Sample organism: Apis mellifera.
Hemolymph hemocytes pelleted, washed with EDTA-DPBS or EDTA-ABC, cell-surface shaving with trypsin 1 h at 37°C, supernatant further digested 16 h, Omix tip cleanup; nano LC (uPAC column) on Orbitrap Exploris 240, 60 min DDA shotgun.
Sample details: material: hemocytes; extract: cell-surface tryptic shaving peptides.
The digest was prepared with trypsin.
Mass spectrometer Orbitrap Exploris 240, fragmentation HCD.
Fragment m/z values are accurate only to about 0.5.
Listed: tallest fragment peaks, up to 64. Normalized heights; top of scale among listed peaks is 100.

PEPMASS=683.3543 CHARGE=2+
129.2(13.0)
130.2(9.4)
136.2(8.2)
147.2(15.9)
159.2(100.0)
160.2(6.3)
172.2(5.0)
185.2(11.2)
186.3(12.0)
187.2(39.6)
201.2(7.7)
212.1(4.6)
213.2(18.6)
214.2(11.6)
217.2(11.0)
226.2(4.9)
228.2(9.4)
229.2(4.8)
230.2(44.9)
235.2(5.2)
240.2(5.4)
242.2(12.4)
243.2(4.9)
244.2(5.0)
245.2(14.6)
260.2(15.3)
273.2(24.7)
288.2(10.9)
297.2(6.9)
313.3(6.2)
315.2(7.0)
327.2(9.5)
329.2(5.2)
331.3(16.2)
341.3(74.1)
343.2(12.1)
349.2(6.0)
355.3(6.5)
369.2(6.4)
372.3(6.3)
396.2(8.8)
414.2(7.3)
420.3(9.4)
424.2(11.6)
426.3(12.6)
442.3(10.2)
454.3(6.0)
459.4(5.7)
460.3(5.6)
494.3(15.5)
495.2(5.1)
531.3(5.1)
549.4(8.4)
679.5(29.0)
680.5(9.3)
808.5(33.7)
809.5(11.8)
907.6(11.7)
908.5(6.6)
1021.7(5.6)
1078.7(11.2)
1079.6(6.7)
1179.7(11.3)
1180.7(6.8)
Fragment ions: 147.2: y1 +K, 331.3: y3 +AI, 494.3: y4 +Y, 679.5: y6 +GQ, 808.5: y7 +E, 907.6: y8 +V, 454.3: y8^2+, 1021.7: y9 +N, 1078.7: y10 +G, 1179.7: y11 +T, 187.2: b2 +SV, 288.2: b3 +T, 459.4: b5 +GN, 129.2: y1-H2O, 242.2: y2-H2O, 313.3: y3-H2O, 327.2: b4-H2O, 442.3: b5-NH3, 159.2: a2, 260.2: a3 or y2, 136.2: immonium Y, 495.2: y4 isotope, 680.5: y6 isotope, 809.5: y7 isotope, 908.5: y8 isotope, 1079.6: y10 isotope, 1180.7: y11 isotope
Proposed peptide: SVTGNVEGQYAIK
Estimated probability: 99%
Chemical formula: C59H96N16O21
Monoisotopic mass: 1364.6936 Da
From protein: Cysteine proteinase CG12163 isoform X1 (408851, A0A7M7GV42)
Residues: 693-705
Protein's organism: Apis mellifera
Stretches of unproven order: S1-V2, G8-Q9, A11-I12